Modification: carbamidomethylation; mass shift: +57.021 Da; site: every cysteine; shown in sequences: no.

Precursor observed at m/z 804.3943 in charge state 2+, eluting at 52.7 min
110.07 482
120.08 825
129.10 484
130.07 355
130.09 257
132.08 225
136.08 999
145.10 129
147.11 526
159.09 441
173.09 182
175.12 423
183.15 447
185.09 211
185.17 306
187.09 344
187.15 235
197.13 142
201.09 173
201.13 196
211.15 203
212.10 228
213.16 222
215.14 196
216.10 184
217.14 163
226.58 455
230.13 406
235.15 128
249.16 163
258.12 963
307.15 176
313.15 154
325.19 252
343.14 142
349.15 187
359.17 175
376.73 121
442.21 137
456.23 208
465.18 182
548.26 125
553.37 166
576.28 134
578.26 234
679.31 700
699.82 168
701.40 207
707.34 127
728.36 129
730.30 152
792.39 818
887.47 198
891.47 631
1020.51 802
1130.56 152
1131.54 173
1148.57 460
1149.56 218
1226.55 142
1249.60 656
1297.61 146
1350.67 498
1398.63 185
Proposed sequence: not identified
Observed mass: 1606.774 Da

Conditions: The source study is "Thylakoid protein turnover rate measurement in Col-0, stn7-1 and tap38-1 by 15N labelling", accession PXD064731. The sample was obtained from Arabidopsis thaliana. Sample details: strain: Col-0; genotype: wild type; treatment: 15N metabolic labelling. Peptides were generated by digestion with trypsin. The spectra come from Orbitrap Exploris 240, and fragmentation was by HCD.